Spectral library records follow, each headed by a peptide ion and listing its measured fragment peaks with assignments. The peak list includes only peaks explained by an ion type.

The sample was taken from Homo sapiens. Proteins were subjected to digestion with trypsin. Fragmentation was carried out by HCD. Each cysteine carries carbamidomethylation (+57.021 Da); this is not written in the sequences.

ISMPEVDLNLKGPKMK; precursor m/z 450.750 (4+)
> 102.055 45 <imm E>;
> 104.052 86 <imm M>;
> 129.101 100 <y1-H2O>;
> 130.085 28 <y1-NH3>;
> 147.112 30 <y1>;
> 155.081 8 <internal GP>;
> 173.127 22 <a2>;
> 183.112 20 <b2-H2O>;
> 199.106 36 <internal PE-CO>;
> 200.138 14 <internal LN-CO>;
> 201.122 75 <b2>;
> 227.101 70 <internal PE>;
> 228.133 15 <internal LN>;
> 229.118 18 <internal EV>;
> 278.151 19 <y2>;
> 283.174 12 <internal KGP>;
> 314.151 20 <b3-H2O>;
> 326.169 8 <internal PEV>;
> 343.158 13 <internal DLN>;
> 358.142 9 <internal MPE>;
> 414.216 11 <internal GPKM>;
> 429.214 10 <b4>;
> 441.194 17 <internal PEVD>;
> 458.275 15 <y8^2>;
> 490.274 70 <y13^3>;
> 503.296 11 <y4>;
> 506.301 15 <y9-NH3^2>;
> 514.813 26 <y9^2>;
> 558.255 14 <b5>;
> 560.320 49 <y5>;
> 572.327 50 <y10^2>;
> 621.864 30 <y11^2>;
> 677.381 8 <y12-H2O^2>;
> 677.879 11 <y12-H2O^2 iso1>;
> 686.379 18 <y12^2>;
> 688.415 28 <y6>;
> 734.909 42 <y13^2>;
> 801.495 13 <y7>;
> 915.530 11 <y8>
Posterior probability: 95%